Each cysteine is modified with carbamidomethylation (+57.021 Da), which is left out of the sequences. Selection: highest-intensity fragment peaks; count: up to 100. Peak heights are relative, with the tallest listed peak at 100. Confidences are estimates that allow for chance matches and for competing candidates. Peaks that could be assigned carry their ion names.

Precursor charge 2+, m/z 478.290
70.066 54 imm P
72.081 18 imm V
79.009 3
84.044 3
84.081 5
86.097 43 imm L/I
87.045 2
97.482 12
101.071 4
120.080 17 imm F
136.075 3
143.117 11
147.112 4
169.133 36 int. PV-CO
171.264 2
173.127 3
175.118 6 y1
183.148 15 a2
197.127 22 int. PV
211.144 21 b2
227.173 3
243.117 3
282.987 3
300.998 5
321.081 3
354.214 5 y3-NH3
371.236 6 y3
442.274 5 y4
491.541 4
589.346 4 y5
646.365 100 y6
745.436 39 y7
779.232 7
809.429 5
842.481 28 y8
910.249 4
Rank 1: LPVGFAPVR, secure
Formula: C46H74N12O10 | Share of listed intensity explained: 82% | Cleavages seen: 7 of 8 | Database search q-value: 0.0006

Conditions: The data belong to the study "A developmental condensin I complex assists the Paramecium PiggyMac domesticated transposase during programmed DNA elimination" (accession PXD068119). The specimen is from Paramecium tetraurelia. The protease used was trypsin. Acquisition was done on timsTOF Pro 2.